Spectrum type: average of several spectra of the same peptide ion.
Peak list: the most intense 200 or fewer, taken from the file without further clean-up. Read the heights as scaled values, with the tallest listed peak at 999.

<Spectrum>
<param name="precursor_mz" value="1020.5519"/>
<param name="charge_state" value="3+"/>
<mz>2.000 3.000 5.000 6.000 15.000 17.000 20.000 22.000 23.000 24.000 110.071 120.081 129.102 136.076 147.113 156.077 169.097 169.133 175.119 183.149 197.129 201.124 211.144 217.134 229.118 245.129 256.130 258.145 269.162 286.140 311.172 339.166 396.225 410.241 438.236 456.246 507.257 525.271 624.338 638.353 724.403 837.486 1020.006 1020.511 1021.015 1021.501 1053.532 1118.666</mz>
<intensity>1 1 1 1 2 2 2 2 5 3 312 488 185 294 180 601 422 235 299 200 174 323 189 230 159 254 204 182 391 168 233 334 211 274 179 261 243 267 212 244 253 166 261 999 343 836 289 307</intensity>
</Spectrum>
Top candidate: EVGAVSVVDNTFLSPALQNPLALGADLVLH
P(correct): 90%
Formula: C138H223N35O43
Calculated mass: 3058.6339 Da
Intensity explained: 56%
Cleavages seen: 8 of 29
Species: Escherichia coli
Annotation:
156.077 → y1
269.162 → y2
724.403 → y7
837.486 → y8
1118.666 → y11
229.118 → b2
286.140 → b3
456.246 → b5
410.241 → y8-H2O(2+)
339.166 → b4-H2O
438.236 → b5-H2O
525.271 → b6-H2O
624.338 → b7-H2O
1053.532 → b11-H2O
201.124 → a2
258.145 → a3
169.097 → int PA
183.149 → int PL-CO
211.144 → int PL
256.130 → int SPA
396.225 → int NPLA
110.071 → immonium H
120.081 → immonium F

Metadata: Sampled organism(s): Escherichia coli. Spectra were acquired by HCD fragmentation.